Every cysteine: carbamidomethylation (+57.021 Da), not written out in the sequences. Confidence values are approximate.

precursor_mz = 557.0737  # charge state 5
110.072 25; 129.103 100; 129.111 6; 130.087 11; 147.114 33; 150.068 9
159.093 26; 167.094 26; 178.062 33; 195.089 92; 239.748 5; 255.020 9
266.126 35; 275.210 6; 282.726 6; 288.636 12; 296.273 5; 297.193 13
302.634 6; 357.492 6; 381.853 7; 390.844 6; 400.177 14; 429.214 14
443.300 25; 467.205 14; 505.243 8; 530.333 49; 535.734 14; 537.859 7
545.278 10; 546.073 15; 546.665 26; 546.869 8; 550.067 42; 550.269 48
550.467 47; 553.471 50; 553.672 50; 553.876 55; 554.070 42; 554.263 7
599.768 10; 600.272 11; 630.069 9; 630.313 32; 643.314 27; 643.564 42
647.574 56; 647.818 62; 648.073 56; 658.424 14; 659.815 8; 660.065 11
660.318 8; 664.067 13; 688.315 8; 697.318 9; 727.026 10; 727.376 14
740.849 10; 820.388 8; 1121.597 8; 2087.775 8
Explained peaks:
y1 +K	147.114
y2 +K	275.210
y4 +PA	443.300
y5 +S	530.333
y6 +K	658.424
b2 +GH	195.089
b3 +A	266.126
b6 +GGS	467.205
b7^2 +H	302.634
b11^2	535.734
b11^3	357.492
b12^2 +Q	599.768
b12^3	400.177
y1-18	129.103
y1-17	130.087
a2	167.094
p-18^5	553.471
p-17^5	553.672
int(PAK)	297.193
immonium H	110.072
immonium W	159.093
p-17^5 M+1	553.876
b12^2 M+1	600.272
Plausible peptides: {"GHAGGSHSNQHQMKEYTSWKSPAKK": "99%"}
Elemental formula: C119H181N39O37S | Theoretical neutral mass: 2780.3201 Da | Error: +4.3 ppm | Matched intensity: 47% | Bonds covered: 11 of 24 | Source protein: Dystrobrevin alpha (DTNA, Q9Y4J8) | Organism: Homo sapiens | Measured neutral mass: 2780.332 Da | Order not shown by the fragments: G1-H2, G4-S6, S8-H11, M13-W19, P22-A23

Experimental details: The sample is from Homo sapiens. The digest was prepared with trypsin. Method used for fragmentation: HCD.